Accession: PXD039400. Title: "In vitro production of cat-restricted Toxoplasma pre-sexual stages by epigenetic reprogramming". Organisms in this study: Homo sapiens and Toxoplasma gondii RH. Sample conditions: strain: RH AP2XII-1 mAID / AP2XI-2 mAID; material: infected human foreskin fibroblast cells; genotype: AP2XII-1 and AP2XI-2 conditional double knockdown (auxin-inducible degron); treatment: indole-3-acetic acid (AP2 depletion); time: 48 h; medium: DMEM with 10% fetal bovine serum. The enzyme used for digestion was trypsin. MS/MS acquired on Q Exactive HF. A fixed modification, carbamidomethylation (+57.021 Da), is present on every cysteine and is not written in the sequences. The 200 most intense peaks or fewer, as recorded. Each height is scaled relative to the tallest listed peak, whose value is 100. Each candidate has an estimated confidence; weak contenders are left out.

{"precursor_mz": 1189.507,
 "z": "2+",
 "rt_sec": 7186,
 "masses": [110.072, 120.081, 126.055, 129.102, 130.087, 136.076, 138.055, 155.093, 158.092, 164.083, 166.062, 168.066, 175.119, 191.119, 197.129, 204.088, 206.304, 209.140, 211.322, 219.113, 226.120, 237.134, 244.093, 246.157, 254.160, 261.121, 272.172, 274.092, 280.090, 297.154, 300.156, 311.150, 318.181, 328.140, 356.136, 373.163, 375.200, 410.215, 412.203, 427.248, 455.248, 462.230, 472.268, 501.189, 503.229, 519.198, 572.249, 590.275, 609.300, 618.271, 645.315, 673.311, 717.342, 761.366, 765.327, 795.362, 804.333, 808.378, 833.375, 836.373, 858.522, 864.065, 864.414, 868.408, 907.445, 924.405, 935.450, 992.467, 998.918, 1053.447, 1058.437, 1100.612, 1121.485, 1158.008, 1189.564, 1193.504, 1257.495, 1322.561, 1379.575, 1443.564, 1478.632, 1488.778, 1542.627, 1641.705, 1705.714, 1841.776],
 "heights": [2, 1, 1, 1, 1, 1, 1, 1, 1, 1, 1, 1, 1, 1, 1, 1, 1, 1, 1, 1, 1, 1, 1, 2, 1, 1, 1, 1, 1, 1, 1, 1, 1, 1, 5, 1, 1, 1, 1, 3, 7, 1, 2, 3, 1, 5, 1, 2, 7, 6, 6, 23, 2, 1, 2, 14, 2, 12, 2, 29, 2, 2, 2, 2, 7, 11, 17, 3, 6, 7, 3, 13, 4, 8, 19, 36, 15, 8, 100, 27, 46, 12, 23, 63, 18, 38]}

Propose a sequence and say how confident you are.
AFVHW[Dioxidation]YVGEGM[Oxidation]EEGEFSEAR 0.90

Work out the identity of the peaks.
175.119 (y(1)) | 246.157 (y(2)) | 375.200 (y(3)) | 462.230 (y(4)) | 609.300 (y(5)) | 795.362 (y(7)) | 924.405 (y(8)) | 1053.447 (y(9)) | 1257.495 (y(11)) | 1443.564 (y(13)) | 1542.627 (y(14)) | 1705.714 (y(15)) | 219.113 (b(2)) | 318.181 (b(3)) | 455.248 (b(4)) | 673.311 (b(5)) | 836.373 (b(6)) | 935.450 (b(7)) | 992.467 (b(8)) | 158.092 (y(1)-NH3) | 1193.504 (y(11)-CH4SO) | 1379.575 (y(13)-CH4SO) | 1478.632 (y(14)-CH4SO) | 1641.705 (y(15)-CH4SO) | 191.119 (a(2)) | 427.248 (a(4)) | 645.315 (a(5)) | 808.378 (a(6)) | 907.445 (a(7)) | 244.093 (GEG internal) | 519.198 (HW[Dioxidation]Y internal) | 618.271 (VHW[Dioxidation]Y internal) | 110.072 (immonium H) | 120.081 (immonium F) | 136.076 (immonium Y)